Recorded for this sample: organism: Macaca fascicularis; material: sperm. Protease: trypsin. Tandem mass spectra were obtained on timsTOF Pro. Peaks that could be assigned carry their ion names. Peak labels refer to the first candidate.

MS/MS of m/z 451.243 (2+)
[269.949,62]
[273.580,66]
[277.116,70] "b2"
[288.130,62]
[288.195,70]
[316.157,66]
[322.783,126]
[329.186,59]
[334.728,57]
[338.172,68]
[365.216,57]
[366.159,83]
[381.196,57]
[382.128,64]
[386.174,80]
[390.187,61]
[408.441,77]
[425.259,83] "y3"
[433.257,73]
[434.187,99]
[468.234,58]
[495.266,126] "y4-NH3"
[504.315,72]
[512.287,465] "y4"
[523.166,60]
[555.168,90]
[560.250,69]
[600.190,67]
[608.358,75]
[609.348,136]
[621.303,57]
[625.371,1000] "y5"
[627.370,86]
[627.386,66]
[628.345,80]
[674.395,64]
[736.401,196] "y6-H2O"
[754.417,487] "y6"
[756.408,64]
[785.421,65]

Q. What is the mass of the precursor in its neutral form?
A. 900.471 Da, found by subtracting 1.00728 from the m/z and multiplying the difference by 2.

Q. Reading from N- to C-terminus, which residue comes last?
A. The residue is arginine (R).

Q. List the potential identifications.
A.
1. FEISHLR (prob. 98%)